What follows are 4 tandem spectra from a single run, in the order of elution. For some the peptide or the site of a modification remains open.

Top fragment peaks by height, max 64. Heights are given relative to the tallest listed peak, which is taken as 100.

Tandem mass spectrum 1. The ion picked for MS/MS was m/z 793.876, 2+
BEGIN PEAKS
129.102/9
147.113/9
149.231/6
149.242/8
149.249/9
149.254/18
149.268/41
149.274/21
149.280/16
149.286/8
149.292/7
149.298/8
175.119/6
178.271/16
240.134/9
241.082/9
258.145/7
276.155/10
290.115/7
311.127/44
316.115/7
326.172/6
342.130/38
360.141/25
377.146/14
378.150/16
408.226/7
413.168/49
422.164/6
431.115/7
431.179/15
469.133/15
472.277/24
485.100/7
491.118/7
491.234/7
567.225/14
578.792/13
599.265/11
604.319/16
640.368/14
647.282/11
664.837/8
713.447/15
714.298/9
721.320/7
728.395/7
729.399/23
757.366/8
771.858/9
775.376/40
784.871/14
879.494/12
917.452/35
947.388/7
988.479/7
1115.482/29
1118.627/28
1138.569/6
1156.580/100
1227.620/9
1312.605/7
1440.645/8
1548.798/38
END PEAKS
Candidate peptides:
  S[+79.9663]ETAPAAPAAPAPVEK (about even, 50%)
Explained peaks: y1 (147.113) | y2 (276.155) | y4 (472.277) | y6 (640.368) | y9 (879.494) | y12 (1118.627) | b4 (469.133) | b10 (947.388) | b12 (1115.482) | b15 (1440.645) | y1-H2O (129.102) | y2-H2O (258.145) | p-H2O++ (784.871)

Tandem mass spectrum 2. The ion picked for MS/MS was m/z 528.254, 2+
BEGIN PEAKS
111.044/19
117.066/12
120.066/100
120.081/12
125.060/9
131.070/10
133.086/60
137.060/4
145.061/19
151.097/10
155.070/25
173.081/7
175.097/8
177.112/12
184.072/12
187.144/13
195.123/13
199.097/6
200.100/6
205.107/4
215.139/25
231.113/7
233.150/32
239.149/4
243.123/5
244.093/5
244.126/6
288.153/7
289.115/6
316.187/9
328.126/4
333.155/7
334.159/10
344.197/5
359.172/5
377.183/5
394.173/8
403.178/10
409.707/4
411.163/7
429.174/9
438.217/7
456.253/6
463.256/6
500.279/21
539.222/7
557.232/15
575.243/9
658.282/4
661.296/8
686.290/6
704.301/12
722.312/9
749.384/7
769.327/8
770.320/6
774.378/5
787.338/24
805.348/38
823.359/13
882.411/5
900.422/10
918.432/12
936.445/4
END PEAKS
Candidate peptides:
  GSGSGTQFTLT (almost certain, 99%)
Calculated monoisotopic mass: 1054.4931 Da | Specificity: one end was not made by the enzyme
Explained peaks: y1 (120.066) | y2 (233.150) | b2 (145.061) | b4 (289.115) | b7 (575.243) | b8 (722.312) | b9 (823.359) | b10 (936.445) | y2-H2O (215.139) | y3-H2O (316.187) | y4-H2O (463.256) | y7-H2O (749.384) | b3-H2O (184.072) | b5-H2O (328.126) | b6-H2O (429.174) | b7-H2O (557.232) | b8-H2O (704.301) | b9-H2O (805.348) | b10-H2O (918.432) | a2 (117.066) | internal TQF-H2O (359.172) | internal TQF (377.183) | imm. F (120.081)

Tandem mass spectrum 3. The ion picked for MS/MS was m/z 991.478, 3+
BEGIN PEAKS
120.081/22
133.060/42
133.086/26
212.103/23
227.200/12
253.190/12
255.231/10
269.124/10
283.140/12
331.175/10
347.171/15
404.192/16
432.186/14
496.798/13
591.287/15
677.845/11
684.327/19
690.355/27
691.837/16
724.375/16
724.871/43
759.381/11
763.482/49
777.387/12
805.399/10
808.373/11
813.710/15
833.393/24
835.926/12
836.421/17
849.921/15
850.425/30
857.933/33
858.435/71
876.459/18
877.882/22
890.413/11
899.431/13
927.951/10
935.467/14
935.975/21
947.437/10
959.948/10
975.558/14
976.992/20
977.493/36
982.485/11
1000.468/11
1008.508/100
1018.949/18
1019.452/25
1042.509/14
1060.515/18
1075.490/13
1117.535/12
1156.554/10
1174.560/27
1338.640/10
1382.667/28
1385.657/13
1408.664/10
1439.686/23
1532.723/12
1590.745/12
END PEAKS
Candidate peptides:
  SPGRAPGTPAPVQEEN[+0.9840]DSTAFMETPKQK as its M+1 isotope (about even, 45%)
Explained peaks: y8 (1008.508) | y12 (1382.667) | y12++ (691.837) | b8 (724.375) | y26-NH3++ (1385.657) | imm. F (120.081)

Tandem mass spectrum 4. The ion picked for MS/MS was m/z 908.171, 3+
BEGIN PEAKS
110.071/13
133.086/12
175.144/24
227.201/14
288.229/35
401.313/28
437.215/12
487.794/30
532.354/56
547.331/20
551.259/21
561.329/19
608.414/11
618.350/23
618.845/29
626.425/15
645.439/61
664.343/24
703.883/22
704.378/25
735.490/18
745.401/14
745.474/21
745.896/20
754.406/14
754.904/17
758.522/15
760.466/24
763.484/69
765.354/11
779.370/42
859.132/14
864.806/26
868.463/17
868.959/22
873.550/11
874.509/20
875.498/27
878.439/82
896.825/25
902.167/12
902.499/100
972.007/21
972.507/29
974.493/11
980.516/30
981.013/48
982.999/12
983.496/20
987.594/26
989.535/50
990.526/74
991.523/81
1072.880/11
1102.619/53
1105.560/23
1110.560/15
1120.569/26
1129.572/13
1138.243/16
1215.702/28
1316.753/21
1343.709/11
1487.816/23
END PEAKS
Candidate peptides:
  VAEAAIQIFRNTGHKIETDLPQIR as its M+2 isotope (about even, 60%)
Explained peaks: y12++ (703.883) | y13++ (754.406) | b18++ (990.526) | y13-H2O++ (745.401) | b14-H2O++ (745.896) | imm. H (110.071) | y12++ iso1 (704.378) | y13++ iso1 (754.904)

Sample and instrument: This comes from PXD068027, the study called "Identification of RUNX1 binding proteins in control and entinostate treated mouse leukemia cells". The sample comes from Mus musculus. The study asks which proteins bind the transcription factor RUNX1 in mouse leukemia cells and whether the interactions depend on HDAC1. Mouse CM+ (Cbfb-MYH11) leukemia cells were treated with the HDAC inhibitor entinostat or DMSO for 24 h, and nuclear lysates were immunoprecipitated with anti-RUNX1 antibody for label-free proteomics (four control and five treated replicates). Sample details: strain: CM+ leukemia cells (Cbfb+/56M, Mx1-Cre+), mixed C57BL/6;129S background; material: leukemia cells, nuclear lysate; health: acute myeloid leukemia; treatment: entinostat; time: 24 h; extract: anti-RUNX1 immunoprecipitation. Protein digestion was performed with trypsin. The instrument was Orbitrap Fusion Lumos, and the fragmentation method was HCD.